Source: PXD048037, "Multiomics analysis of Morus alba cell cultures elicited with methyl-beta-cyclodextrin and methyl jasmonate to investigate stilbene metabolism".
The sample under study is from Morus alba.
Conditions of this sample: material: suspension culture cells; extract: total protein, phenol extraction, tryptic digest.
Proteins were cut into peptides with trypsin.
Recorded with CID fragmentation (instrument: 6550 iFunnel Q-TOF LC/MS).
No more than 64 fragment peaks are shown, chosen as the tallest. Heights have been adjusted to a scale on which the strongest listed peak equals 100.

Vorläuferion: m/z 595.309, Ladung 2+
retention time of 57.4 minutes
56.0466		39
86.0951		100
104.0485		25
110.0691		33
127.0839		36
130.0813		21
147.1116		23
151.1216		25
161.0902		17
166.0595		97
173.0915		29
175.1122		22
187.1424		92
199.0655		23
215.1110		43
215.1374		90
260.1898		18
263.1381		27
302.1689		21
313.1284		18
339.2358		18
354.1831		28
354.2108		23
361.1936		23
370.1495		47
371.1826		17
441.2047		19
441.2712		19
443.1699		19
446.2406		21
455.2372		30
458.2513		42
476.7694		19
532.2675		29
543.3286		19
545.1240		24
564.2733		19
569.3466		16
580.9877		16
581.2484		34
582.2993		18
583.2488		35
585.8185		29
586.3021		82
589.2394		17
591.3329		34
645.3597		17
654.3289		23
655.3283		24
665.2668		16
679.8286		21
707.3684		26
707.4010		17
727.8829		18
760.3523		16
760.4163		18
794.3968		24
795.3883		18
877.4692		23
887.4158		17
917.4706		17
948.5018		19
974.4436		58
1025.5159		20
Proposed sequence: (+27.99)-HFGLTQSMLK [very likely, 90%]
Modified residues: formylation on the N-terminus
Bonds covered: 6 of 9
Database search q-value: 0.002
Annotation: immonium L/I at 86.0951; immonium H at 110.0691; y1 at 147.1116; b1 at 166.0595; y2 at 260.1898; b2 at 313.1284; y6++ at 354.1831; b3 at 370.1495; prec-H2O++ at 586.3021; y6 at 707.3684; y8 at 877.4692